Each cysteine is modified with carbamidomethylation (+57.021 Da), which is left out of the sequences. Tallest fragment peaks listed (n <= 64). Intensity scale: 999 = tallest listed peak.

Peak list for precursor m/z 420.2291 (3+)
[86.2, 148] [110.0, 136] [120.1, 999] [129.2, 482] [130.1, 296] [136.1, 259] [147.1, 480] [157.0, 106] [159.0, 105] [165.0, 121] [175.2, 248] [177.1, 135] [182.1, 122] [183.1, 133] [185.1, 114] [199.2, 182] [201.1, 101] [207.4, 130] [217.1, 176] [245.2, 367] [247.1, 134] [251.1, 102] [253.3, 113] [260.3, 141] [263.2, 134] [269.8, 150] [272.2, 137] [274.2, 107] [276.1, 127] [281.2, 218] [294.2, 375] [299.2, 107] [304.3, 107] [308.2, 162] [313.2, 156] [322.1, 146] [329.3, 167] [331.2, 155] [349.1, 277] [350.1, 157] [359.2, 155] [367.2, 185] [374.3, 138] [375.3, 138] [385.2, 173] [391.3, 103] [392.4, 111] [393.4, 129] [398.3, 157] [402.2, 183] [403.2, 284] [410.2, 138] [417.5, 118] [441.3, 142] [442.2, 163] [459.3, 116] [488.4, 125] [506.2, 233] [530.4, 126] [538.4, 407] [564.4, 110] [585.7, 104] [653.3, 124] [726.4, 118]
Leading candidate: SPSGVPM[Oxidation]VDLLK
Confidence: 0.98
Mods: oxidation on M7
Molecular formula: C55H95N13O18S
Calculated mass: 1257.6639 Da
Mass error: +1.3 ppm
Matched intensity: 25%
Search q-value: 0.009
Protein's organism: Toxoplasma gondii
Neutral mass: 1257.665 Da
Labelled peaks: 86.2 = imm L/I, 129.2 = y1-H2O+, 147.1 = y1+, 157.0 = a2+, 185.1 = b2+, 245.2 = y4++, 260.3 = y2+, 263.2 = b6++, 272.2 = b3+, 294.2 = y5++, 329.3 = b4+, 410.2 = b5-H2O+, 488.4 = y4+

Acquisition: The analysed material came from Toxoplasma gondii. The digesting enzyme was trypsin. Instrument used: Orbitrap Eclipse. Fragment m/z values are accurate only to about 0.5.